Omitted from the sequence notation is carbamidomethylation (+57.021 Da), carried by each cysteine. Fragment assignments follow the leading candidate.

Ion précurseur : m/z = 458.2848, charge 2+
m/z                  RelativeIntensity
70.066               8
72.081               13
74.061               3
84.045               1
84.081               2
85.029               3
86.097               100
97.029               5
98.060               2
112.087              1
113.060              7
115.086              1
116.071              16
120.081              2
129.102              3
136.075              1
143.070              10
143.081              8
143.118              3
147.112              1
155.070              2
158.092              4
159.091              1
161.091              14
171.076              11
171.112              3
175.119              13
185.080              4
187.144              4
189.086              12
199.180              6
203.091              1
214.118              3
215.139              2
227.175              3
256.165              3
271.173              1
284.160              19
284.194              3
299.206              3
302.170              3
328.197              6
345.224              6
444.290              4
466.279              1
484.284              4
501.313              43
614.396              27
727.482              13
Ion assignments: 175.119 is y(1) | 345.224 is y(3) | 444.290 is y(4) | 614.396 is y(6) | 727.482 is y(7) | 189.086 is b(2) | 302.170 is b(3) | 158.092 is y(1)-17 | 328.197 is y(3)-17 | 171.076 is b(2)-18 | 284.160 is b(3)-18 | 161.091 is a(2) | 143.118 is IG-28 internal | 171.112 is IG internal | 187.144 is TI-28 internal | 215.139 is TI internal | 284.194 is IGL internal | 72.081 is imm(V) | 74.061 is imm(T) | 86.097 is imm(L/I) | 112.087 is imm(R-17)
Interpretation: STIGLVLGR (low); else STILGVLGR (very low)
These differ by one swap of neighbours.

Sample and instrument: Source organism: Mus musculus. Sample conditions: extract: DDX6 immunoprecipitation. Enzyme: trypsin. Peptides were fragmented with HCD and the spectra were recorded on Q Exactive HF.